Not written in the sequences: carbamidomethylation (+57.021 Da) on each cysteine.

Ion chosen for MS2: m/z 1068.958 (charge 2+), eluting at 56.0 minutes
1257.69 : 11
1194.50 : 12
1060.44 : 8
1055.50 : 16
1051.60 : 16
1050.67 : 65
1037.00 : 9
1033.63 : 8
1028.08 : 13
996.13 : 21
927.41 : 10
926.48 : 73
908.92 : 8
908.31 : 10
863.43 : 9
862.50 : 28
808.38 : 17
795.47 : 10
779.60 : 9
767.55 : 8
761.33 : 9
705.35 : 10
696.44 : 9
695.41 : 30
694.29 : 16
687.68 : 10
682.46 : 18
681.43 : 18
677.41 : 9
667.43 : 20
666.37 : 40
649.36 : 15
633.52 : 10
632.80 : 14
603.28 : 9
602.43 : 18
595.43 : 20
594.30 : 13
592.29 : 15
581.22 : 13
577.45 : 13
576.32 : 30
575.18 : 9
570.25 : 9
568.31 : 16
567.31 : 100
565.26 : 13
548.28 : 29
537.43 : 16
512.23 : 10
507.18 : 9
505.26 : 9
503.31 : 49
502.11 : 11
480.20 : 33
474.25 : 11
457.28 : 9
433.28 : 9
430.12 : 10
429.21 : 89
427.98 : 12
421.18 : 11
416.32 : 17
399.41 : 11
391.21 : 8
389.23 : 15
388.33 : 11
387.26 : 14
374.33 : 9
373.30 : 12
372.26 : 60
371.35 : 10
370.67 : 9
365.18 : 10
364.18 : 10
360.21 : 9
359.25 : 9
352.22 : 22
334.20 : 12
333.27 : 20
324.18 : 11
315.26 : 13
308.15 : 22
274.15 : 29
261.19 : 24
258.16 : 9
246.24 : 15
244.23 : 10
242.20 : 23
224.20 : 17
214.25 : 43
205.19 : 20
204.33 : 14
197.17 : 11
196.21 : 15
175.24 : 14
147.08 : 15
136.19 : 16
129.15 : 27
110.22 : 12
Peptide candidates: {"QIM[Oxidation]GFGETSDEPYVSM[Oxidation]EGK": "firm"}
Modified residues: oxidation on M3 and oxidation on M16; Elemental formula: C90H137N21O35S2; Explained intensity: 44%; Bonds covered: 11 of 18; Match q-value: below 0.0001; Measured neutral mass: 2135.901 Da
What each peak is:
ion	m/z
y1	147.08
y2	204.33
y3	333.27
y4	480.20
y5	567.31
y6	666.37
y8	926.48
y9	1055.50
y11	1257.69
b2	242.20
b3	389.23
y1-H2O	129.15
y3-H2O	315.26
y6-NH3	649.36
b2-H2O	224.20
b3-NH3	372.26
b4-NH3	429.21
b5-NH3	576.32
b7-H2O	761.33
b8-H2O	862.50
b11-NH3	1194.50
a2	214.25
imm. Y	136.19
b3-NH3 M+1	373.30
b4-NH3 M+1	430.12
y5 M+1	568.31
b5-NH3 M+1	577.45
y6 M+1	667.43
y8 M+1	927.41

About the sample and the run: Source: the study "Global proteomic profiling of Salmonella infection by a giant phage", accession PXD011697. Sample details: organism: Salmonella enterica serovar Typhimurium; material: cells; medium: M9CA medium with glucose. Proteolysis was carried out with trypsin. Data were collected on Orbitrap Fusion Lumos. Expect fragment mass errors of up to 0.5 m/z.